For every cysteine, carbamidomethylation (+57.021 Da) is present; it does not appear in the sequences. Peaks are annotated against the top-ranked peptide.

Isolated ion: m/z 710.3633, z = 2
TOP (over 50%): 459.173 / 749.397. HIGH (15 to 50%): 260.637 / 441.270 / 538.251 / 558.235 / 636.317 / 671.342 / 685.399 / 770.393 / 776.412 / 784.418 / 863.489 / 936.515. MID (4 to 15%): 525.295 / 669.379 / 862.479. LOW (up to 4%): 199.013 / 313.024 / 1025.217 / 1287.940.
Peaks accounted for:
636.317,y6
749.397,y7 +L
862.479,y8 +L
459.173,b4
558.235,b5 +V
784.418,b7 +LL
685.399,y7-64
Putative peptide: DVDEVLLVGGM[+15.9949]TR (confidence 0.90)
Mass error: +3.2 ppm; Cleavages seen: 4 of 12; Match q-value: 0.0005

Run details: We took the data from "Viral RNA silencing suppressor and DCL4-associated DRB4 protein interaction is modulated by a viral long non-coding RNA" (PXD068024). This sample is of Nicotiana benthamiana origin. Recorded for this sample: material: leaf; treatment: TurboID-EYFP-p14 (bait); extract: streptavidin enrichment of biotinylated proteins; dose: 200 µM biotin; time: 40 h post-infiltration plus 6 h biotin; method: timsTOF Pro 2, DDA. Proteolysis was carried out with trypsin.